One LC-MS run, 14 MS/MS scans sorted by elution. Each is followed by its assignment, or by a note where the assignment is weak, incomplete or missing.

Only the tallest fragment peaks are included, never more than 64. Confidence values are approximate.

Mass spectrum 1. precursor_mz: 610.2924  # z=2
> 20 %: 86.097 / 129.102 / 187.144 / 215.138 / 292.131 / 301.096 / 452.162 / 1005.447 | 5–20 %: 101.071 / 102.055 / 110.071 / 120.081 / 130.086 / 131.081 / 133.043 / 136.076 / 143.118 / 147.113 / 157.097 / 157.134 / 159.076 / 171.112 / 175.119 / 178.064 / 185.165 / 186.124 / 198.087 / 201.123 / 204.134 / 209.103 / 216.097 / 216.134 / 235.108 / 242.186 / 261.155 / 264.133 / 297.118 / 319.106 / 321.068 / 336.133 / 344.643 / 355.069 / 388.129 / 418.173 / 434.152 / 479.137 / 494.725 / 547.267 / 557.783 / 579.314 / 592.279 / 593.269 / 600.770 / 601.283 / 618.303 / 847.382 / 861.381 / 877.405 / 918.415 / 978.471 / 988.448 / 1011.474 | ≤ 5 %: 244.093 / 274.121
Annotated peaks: 147.113 = y1 +K | 204.134 = y2 +G | 847.382 = y8 | 918.415 = y9 +A | 1005.447 = y10 +S | 215.138 = b2 +TI | 129.102 = y1-H2O | 130.086 = y1-NH3 | 186.124 = y2-H2O | 187.144 = a2 | 601.283 = parent-H2O++ | 198.087 = internal SAG-H2O | 216.097 = internal SAG | 86.097 = imm(L/I) | 102.055 = imm(E)
Assignment: TISAGNDEEVGK, high, 85%
Theoretical neutral mass: 1218.5728 Da
Matched intensity: 42%

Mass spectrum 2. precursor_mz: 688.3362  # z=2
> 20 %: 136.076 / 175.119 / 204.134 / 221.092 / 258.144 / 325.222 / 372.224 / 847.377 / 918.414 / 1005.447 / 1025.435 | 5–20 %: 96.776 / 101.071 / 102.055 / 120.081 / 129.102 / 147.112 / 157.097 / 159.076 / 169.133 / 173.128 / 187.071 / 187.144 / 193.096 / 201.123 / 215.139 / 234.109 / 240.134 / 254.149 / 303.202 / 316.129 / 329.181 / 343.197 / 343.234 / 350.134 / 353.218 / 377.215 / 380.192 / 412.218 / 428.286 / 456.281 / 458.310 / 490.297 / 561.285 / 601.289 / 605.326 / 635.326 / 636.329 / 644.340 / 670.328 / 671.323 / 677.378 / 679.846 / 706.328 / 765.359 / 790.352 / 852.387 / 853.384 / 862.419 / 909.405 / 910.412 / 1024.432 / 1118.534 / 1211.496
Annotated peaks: 147.112 = y1 +K | 204.134 = y2 +G | 303.202 = y3 +V | 561.285 = y5 +EE | 790.352 = y7 +ND | 847.377 = y8 +G | 918.414 = y9 +A | 1005.447 = y10 +S | 1118.534 = y11 +I | 157.097 = b2 +VG | 258.144 = b3 +T | 601.289 = y12-H2O++ | 240.134 = b3-H2O | 353.218 = b4-H2O | 129.102 = a2 | 329.181 = internal ISAG | 102.055 = imm(E)
Assignment: VGTISAGNDEEVGK, very high, 99%
Theoretical neutral mass: 1374.6627 Da
Matched intensity: 40%

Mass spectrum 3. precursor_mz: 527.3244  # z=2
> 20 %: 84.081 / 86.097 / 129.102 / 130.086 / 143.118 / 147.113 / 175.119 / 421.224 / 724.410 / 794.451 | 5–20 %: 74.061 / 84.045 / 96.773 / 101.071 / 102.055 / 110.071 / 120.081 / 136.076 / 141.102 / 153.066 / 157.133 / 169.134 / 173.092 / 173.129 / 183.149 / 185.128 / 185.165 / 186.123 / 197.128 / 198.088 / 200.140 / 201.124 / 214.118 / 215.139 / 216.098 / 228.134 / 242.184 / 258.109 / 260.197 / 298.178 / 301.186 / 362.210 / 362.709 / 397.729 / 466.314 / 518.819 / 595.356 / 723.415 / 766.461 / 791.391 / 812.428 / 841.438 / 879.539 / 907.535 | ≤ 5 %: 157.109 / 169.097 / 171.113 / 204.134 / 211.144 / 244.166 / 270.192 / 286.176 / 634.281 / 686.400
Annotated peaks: 147.113 = y1 +K | 260.197 = y2 +L | 270.192 = b2 +RI | 466.314 = b4 +PV | 595.356 = b5 +E | 298.178 = b5++ | 723.415 = b6 +Q | 362.210 = b6++ | 794.451 = b7 +A | 397.729 = b7++ | 907.535 = b8 +L | 129.102 = y1-H2O | 130.086 = y1-NH3 | 242.184 = y2-H2O | 766.461 = a7 | 879.539 = a8 | 84.045 = imm(E-H2O) | 84.081 = imm(K-NH3) | 86.097 = imm(L/I) | 101.071 = imm(Q) | 102.055 = imm(E)
Assignment: RIPVEQALK, very high, 99%
Theoretical neutral mass: 1052.6342 Da
Matched intensity: 53%

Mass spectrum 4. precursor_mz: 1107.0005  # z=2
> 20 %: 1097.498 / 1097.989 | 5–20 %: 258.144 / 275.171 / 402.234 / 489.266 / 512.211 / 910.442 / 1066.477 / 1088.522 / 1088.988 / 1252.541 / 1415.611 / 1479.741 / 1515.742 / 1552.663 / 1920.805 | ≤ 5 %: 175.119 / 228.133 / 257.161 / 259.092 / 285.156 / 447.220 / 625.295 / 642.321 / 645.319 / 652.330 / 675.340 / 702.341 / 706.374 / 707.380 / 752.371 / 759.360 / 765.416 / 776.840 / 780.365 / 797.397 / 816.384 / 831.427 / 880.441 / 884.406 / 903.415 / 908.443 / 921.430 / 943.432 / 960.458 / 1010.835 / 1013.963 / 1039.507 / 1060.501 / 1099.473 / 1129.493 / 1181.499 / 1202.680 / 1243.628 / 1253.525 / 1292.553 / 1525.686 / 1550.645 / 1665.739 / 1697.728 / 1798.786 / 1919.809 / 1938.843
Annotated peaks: 275.171 = y2 +QK | 447.220 = y4 +GD | 645.319 = y6 +PT | 702.341 = y7 +G | 759.360 = y8 +G | 816.384 = y9 +G | 903.415 = y10 +S | 1066.477 = y11 +Y | 1181.499 = y12 +D | 1252.541 = y13 +A | 1415.611 = y14 +Y | 1552.663 = y15 +H | 776.840 = y15++ | 1665.739 = y16 +L | 1013.963 = y19++ +PYT | 797.397 = b7 | 960.458 = b8 +Y | 257.161 = y2-H2O | 258.144 = y2-NH3 | 642.321 = b6-H2O | 780.365 = b7-NH3 | 943.432 = b8-NH3 | 1129.493 = b10-NH3 | 1292.553 = b11-NH3 | 1550.645 = b15-NH3 | 1919.809 = b19-H2O | 1920.805 = b19-NH3 | 1097.498 = parent-H2O++ | 1097.989 = parent-NH3++
Assignment: QGPYTLHYADYSGGGPTGDQK as its M+1 isotope, very high, 99%
Theoretical neutral mass: 2210.9869 Da
Matched intensity: 66%

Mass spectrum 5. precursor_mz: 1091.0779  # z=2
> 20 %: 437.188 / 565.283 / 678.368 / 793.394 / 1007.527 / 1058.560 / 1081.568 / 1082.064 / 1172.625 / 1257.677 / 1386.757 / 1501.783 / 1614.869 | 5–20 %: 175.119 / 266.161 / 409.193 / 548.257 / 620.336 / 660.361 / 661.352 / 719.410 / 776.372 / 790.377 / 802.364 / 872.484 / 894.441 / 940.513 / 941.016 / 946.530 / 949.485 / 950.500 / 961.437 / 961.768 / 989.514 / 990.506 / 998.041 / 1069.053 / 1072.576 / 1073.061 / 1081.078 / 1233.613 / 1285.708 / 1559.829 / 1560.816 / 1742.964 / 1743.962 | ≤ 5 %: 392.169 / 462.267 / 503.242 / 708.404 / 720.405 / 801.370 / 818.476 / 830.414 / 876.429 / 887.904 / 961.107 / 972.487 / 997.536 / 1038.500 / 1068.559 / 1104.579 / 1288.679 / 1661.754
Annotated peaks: 175.119 = y1 +R | 462.267 = y4 +SSL | 620.336 = y6 +GT | 719.410 = y7 +V | 818.476 = y8 +V | 946.530 = y10 +GA | 1172.625 = y12 +PE | 1285.708 = y13 +L | 1386.757 = y14 +T | 1501.783 = y15 +D | 1614.869 = y16 +L | 1742.964 = y17 +K | 940.513 = y18++ +H | 997.536 = y19++ +N | 437.188 = b4 | 565.283 = b5 +K | 678.368 = b6 +L | 793.394 = b7 +D | 894.441 = b8 +T | 1007.527 = b9 +L | 1104.579 = b10 +P | 1233.613 = b11 +E | 1559.829 = b15 | 872.484 = y9-NH3 | 548.257 = b5-NH3 | 660.361 = b6-H2O | 776.372 = b7-NH3 | 876.429 = b8-H2O | 989.514 = b9-H2O | 990.506 = b9-NH3 | 409.193 = a4 | 1081.078 = parent-H2O++ | 1081.568 = parent-NH3++ | 266.161 = internal HK | 941.016 = y18++ iso1 | 998.041 = y19++ iso1 | 1082.064 = parent-NH3++ iso1 | 1743.962 = y17 iso1
Assignment: NANHKLDTLPEGAVVGTSSLR as its M+2 isotope, very high, 99%
Theoretical neutral mass: 2178.1393 Da
Matched intensity: 79%

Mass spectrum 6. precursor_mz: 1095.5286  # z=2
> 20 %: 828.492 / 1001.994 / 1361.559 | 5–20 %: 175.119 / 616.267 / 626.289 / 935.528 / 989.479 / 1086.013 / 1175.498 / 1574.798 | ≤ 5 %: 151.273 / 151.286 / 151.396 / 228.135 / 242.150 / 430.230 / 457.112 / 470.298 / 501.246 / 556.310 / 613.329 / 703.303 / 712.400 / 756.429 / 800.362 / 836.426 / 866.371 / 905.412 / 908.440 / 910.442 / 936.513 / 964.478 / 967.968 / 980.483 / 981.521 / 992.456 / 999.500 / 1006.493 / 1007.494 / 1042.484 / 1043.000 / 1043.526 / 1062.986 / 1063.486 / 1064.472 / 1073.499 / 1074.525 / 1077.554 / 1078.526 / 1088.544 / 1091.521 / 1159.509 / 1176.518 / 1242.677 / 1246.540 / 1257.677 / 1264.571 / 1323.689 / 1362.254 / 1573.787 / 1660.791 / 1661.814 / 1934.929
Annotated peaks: 175.119 = y1 +R | 828.492 = y8 | 1323.689 = y13 | 1573.787 = y15 +SY | 1001.994 = y19++ | 501.246 = b5 | 616.267 = b6 +D | 703.303 = b7 +S | 866.371 = b8 +Y | 1246.540 = b12 | 1361.559 = b13 +D | 1086.013 = parent-H2O++ | 1574.798 = y15 iso1
Assignment: ADTGRDSYPGPEDPGVISVTR as its M+1 isotope, high, 90%
Theoretical neutral mass: 2188.0396 Da
Matched intensity: 65%

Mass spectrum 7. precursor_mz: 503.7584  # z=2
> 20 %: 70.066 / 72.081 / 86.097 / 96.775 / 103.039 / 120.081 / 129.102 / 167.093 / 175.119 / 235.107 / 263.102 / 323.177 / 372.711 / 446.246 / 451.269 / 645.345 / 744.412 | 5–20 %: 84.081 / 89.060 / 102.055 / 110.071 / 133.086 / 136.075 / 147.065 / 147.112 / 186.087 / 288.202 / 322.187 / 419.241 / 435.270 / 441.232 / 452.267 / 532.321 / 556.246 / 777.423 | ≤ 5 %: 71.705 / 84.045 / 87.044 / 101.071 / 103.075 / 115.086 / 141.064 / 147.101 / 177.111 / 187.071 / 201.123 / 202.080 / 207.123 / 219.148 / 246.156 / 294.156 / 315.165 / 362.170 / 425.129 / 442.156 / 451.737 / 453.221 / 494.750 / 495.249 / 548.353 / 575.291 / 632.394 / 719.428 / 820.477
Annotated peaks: 175.119 = y1 +R | 288.202 = y2 +L | 451.269 = y3 +Y | 645.345 = y4 +H[Carbamidomethyl] | 323.177 = y4++ | 744.412 = y5 +V | 372.711 = y5++ | 446.246 = y6++ +F | 263.102 = b2 +DF | 362.170 = b3 +V | 556.246 = b4 +H[Carbamidomethyl] | 235.107 = a2 | 494.750 = parent-H2O++ | 495.249 = parent-NH3++ | 294.156 = internal VH[Carbamidomethyl] | 72.081 = imm(V) | 86.097 = imm(L/I) | 110.071 = imm(H) | 120.081 = imm(F) | 136.075 = imm(Y)
Assignment: DFVH[Carbamidomethyl]YLR, high, 90%
Theoretical neutral mass: 1005.5032 Da
Matched intensity: 63%

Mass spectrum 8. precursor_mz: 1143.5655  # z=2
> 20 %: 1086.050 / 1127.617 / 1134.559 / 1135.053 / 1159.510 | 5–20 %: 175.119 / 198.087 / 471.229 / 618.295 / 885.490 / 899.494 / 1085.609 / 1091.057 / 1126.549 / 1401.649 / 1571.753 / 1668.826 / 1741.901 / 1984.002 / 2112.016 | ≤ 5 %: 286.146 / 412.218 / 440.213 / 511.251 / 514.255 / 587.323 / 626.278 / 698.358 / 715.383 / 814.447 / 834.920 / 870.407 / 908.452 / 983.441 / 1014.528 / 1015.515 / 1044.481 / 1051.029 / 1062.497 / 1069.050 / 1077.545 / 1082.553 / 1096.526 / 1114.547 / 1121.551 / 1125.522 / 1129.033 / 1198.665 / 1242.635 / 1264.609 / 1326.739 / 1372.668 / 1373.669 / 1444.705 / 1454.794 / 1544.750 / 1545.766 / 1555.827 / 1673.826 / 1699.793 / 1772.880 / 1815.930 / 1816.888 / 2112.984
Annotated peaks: 175.119 = y1 +R | 587.323 = y5 | 715.383 = y6 +Q | 814.447 = y7 +V | 885.490 = y8 +A | 1014.528 = y9 +E | 1127.617 = y10 +L | 1242.635 = y11 +D | 1668.826 = y15 | 834.920 = y15++ | 908.452 = y16++ +F | 1086.050 = y20++ | 471.229 = b5 | 618.295 = b6 +F | 1044.481 = b10 | 1159.510 = b11 +D | 1401.649 = b13 +LE | 1571.753 = b15 +AV | 1699.793 = b16 +Q | 2112.016 = b20 | 286.146 = y2-NH3 | 698.358 = y6-NH3 | 1077.545 = y20-NH3++ | 870.407 = b17-NH3++ | 1134.559 = parent-H2O++ | 1135.053 = parent-NH3++
Assignment: DAAGRFPSQNDLEAVQGNIQR, very high, 99%
Theoretical neutral mass: 2285.1149 Da
Matched intensity: 70%

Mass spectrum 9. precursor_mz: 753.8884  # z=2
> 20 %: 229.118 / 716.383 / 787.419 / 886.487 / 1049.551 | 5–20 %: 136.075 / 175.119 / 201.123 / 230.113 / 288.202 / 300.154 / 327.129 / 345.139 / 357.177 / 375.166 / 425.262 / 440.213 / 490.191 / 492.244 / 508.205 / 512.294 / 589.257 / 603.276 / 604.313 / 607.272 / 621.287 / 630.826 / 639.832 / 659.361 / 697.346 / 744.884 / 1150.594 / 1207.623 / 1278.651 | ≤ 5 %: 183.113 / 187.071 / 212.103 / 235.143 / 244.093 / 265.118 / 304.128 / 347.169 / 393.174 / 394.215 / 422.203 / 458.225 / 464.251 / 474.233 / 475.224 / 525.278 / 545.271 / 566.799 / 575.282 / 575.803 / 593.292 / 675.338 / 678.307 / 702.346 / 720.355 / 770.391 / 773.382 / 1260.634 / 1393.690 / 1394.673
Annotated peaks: 175.119 = y1 +R | 288.202 = y2 +L | 425.262 = y3 +H | 512.294 = y4 +S | 659.361 = y5 +F | 716.383 = y6 +G | 787.419 = y7 +A | 394.215 = y7++ | 886.487 = y8 +V | 1049.551 = y9 +Y | 525.278 = y9++ | 1150.594 = y10 +T | 575.803 = y10++ | 1207.623 = y11 +G | 604.313 = y11++ | 1278.651 = y12 +A | 639.832 = y12++ | 1393.690 = y13 +D | 697.346 = y13++ | 229.118 = b2 +ID | 300.154 = b3 +A | 357.177 = b4 +G | 458.225 = b5 +T | 621.287 = b6 +Y | 720.355 = b7 +V | 770.391 = y7-NH3 | 566.799 = y10-H2O++ | 630.826 = y12-H2O++ | 440.213 = b5-H2O | 603.276 = b6-H2O | 702.346 = b7-H2O | 773.382 = b8-H2O | 201.123 = a2 | 593.292 = a6 | 744.884 = parent-H2O++ | 187.071 = internal DA | 212.103 = internal AGT-H2O | 230.113 = internal AGT | 244.093 = internal DAG | 265.118 = internal TY | 345.139 = internal DAGT | 393.174 = internal AGTY | 136.075 = imm(Y)
Assignment: IDAGTYVAGFSHLR, very high, 99%
Theoretical neutral mass: 1505.7627 Da
Matched intensity: 84%

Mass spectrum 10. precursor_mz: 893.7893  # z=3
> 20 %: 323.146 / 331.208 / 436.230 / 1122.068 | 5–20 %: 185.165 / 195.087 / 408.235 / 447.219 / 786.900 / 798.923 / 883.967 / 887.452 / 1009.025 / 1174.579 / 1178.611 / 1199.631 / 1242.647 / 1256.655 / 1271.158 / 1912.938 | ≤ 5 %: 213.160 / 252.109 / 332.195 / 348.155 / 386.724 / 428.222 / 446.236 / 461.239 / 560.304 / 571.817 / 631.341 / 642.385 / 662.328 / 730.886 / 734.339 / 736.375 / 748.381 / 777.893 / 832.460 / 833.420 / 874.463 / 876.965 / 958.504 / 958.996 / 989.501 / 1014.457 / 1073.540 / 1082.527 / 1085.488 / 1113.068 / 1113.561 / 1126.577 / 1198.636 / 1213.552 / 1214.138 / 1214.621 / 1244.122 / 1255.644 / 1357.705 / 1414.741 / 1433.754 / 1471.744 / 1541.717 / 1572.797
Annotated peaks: 331.208 = y3 +GVR | 446.236 = y4 +N[Deamidated] | 386.724 = y7++ +GIR | 571.817 = y10++ +IQE | 798.923 = y14++ | 876.965 = y16++ +GV | 958.504 = y17++ +Y | 1009.025 = y18++ +T | 1073.540 = y19++ +E | 1122.068 = y20++ +P | 1178.611 = y21++ +I | 1214.138 = y22++ +A | 1242.647 = y23++ +G | 1271.158 = y24++ +G | 195.087 = b2 +HG | 252.109 = b3 +G | 323.146 = b4 +A | 436.230 = b5 +I | 662.328 = b7 +PE | 1082.527 = b11 | 1174.579 = b22++ | 428.222 = y4-H2O | 1113.068 = y20-H2O++ | 1113.561 = y20-NH3++ | 1244.122 = b24-NH3++ | 408.235 = a5 | 887.452 = parent-H2O+++
Assignment: HGGAIPETYGVPVEEIQEGIRN[Deamidated]GVR as its M+1 isotope, low, 60%

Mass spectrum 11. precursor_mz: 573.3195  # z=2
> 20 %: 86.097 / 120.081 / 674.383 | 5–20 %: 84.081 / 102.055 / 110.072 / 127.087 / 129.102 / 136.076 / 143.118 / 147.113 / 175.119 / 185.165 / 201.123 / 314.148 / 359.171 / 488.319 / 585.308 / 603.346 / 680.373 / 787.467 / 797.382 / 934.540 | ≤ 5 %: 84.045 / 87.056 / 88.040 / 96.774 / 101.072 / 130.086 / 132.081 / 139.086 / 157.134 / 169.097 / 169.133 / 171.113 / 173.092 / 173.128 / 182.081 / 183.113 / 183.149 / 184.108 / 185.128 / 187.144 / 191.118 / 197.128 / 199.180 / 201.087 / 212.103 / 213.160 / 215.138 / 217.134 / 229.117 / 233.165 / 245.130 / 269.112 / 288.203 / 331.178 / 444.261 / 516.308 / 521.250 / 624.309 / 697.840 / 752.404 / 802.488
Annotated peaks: 175.119 = y1 +R | 288.203 = y2 +L | 488.319 = y4 +SL | 603.346 = y5 +D | 674.383 = y6 +A | 787.467 = y7 +I | 934.540 = y8 +F | 212.103 = b2 +[Carbamidomethyl]-GP | 359.171 = b3 +F | 87.056 = a1 | 184.108 = a2 | 331.178 = a3 | 157.134 = internal IA-CO | 173.128 = internal SL-CO | 183.113 = internal SL-H2O | 185.128 = internal IA | 201.123 = internal SL | 217.134 = internal PF-CO | 245.130 = internal PF | 86.097 = imm(L/I) | 88.040 = imm(D) | 120.081 = imm(F)
Assignment: [Carbamidomethyl]-GPFIADSLLR, moderate, 70%

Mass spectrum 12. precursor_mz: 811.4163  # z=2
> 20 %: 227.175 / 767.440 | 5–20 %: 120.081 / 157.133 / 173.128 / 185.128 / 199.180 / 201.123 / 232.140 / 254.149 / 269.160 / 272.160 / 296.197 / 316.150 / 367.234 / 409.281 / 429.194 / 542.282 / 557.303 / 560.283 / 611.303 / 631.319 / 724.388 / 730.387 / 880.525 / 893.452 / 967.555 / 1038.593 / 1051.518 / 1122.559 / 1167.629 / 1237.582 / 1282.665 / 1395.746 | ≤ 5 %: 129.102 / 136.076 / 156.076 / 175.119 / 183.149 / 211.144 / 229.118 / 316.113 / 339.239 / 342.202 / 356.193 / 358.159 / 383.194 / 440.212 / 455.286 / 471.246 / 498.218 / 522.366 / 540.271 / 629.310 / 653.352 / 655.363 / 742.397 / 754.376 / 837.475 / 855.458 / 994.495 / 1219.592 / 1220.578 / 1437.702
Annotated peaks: 269.160 = y2 +HL | 356.193 = y3 +S | 560.283 = y5 +GF | 631.319 = y6 +A | 730.387 = y7 +V | 893.452 = y8 +Y | 994.495 = y9 +T | 1051.518 = y10 +G | 1122.559 = y11 +A | 1237.582 = y12 +D | 1437.702 = y14 +SI | 185.128 = b2 +AL | 272.160 = b3 +S | 254.149 = b3-H2O | 367.234 = b4-H2O | 157.133 = a2 | 316.150 = internal SID | 120.081 = imm(F) | 136.076 = imm(Y)
Assignment: ALSIDAGTYVAGFSHL, very high, 99%
Theoretical neutral mass: 1620.8148 Da
Matched intensity: 30%

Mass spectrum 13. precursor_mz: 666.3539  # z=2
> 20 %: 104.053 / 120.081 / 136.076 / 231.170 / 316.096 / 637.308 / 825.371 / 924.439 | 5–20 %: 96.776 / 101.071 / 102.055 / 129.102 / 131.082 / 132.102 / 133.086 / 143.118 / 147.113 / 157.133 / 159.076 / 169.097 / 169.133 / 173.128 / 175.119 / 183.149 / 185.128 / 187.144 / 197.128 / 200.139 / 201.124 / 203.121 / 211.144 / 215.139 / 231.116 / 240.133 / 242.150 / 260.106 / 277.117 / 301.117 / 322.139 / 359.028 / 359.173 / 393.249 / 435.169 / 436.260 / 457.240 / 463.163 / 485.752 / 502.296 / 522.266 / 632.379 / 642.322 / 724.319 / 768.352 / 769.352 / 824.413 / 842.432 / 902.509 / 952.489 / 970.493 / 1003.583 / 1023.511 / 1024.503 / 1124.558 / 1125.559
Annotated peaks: 132.102 = y1 +L | 231.170 = y2 +V | 642.322 = b7 | 842.432 = b9 +SI | 970.493 = b11 +AG | 240.133 = b3-H2O | 824.413 = b9-H2O | 952.489 = b11-H2O | 101.071 = imm(Q) | 104.053 = imm(M)
Assignment: SGLQNAASIAGMVL, high, 85%
Theoretical neutral mass: 1330.6915 Da
Matched intensity: 16%

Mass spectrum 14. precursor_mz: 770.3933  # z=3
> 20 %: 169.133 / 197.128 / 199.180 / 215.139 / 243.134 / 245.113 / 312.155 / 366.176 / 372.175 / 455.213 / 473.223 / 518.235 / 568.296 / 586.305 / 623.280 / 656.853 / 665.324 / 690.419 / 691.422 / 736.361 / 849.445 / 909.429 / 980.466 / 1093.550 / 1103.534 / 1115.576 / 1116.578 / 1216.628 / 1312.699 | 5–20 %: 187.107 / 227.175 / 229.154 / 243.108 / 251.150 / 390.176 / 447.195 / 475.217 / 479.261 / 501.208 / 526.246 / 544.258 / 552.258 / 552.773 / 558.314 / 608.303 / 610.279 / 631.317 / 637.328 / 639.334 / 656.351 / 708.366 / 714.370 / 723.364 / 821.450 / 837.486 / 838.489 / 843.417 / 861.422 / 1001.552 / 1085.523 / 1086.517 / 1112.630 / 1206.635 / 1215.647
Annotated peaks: 245.113 = y2 +PE | 610.279 = y5 +DHL | 723.364 = y6 +L | 909.429 = y8 +GE | 980.466 = y9 +A | 1093.550 = y10 +L | 1206.635 = y11 +I | 243.134 = b2 +LE | 372.175 = b3 +E | 473.223 = b4 +T | 586.305 = b5 +I | 714.370 = b7 +AG | 1103.534 = b10 +FNQ | 1216.628 = b11 +I | 568.296 = b5-H2O | 639.334 = b6-H2O | 843.417 = b8-H2O | 1085.523 = b10-H2O | 1086.517 = b10-NH3 | 215.139 = a2 | 558.314 = a5 | 366.176 = internal LDH | 390.176 = internal FNQ | 447.195 = internal GFNQ | 479.261 = internal LDHL
Assignment: LEETIAGFNQILAGELDHLPE, very high, 99%
Theoretical neutral mass: 2308.1587 Da
Matched intensity: 39%

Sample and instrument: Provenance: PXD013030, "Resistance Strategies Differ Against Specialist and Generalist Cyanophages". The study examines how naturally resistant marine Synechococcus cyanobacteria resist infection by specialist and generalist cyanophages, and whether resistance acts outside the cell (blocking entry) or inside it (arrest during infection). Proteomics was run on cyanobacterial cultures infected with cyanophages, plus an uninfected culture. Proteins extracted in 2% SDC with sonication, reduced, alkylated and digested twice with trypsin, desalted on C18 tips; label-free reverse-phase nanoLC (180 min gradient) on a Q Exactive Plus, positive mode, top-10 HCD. Conditions of this sample: organism: Synechococcus; treatment: cyanophage infection. Proteins were digested with trypsin. Fragmentation used: HCD.